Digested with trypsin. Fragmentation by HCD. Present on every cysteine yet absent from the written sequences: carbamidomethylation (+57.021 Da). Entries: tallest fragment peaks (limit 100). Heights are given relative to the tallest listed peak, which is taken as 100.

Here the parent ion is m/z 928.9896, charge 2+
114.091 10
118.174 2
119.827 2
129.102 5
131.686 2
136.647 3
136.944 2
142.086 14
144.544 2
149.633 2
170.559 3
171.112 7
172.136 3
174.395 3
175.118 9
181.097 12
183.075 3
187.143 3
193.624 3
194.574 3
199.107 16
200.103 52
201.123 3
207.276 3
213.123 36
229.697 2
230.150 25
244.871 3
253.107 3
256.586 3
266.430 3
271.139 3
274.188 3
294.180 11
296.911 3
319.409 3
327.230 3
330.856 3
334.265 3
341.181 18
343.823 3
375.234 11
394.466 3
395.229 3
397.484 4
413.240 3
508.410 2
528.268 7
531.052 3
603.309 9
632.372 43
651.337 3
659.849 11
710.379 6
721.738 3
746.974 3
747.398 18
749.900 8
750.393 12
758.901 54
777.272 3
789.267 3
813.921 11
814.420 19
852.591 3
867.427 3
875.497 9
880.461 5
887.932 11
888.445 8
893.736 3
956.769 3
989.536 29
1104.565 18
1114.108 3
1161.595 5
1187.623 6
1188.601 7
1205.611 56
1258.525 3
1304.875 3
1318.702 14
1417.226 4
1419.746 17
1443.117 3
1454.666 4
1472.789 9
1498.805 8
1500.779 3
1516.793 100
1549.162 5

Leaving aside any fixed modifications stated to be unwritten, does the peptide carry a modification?
Yes, record acetylation on the N-terminus.

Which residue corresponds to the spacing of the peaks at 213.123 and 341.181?
Taking the difference yields 128.058, in agreement with glutamine (Q), residue mass 128.059.

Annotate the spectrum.
175.118 → y1 +R
274.188 → y2 +V
375.234 → y3 +T
632.372 → y6 +GTV
747.398 → y7 +D
875.497 → y8 +K
989.536 → y9 +N
1104.565 → y10 +D
1205.611 → y11 +T
603.309 → y11++
1318.702 → y12 +I
659.849 → y12++
1419.746 → y13 +T
710.379 → y13++
1516.793 → y14 +P
758.901 → y14++
142.086 → b1 +[Acetyl]-V
213.123 → b2 +A
341.181 → b3 +Q
651.337 → y12-NH3++
749.900 → y14-H2O++
750.393 → y14-NH3++
813.921 → y15-H2O++
814.420 → y15-NH3++
114.091 → a1
171.112 → internal-PT-CO
181.097 → internal-PT-H2O
199.107 → internal-PT
200.103 → internal-AQ
201.123 → internal-TV
413.240 → internal-PTIT
528.268 → internal-PTITD

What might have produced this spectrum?
[Acetyl]-VAQPTITDNKDGTVTVR
Estimated confidence: 0.99
Other contenders: none

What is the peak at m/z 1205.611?
m/z 1205.611, ion y11, the last 11 residues (TDNKDGTVTVR), charge 1+.

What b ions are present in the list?
b1, b2 and b3.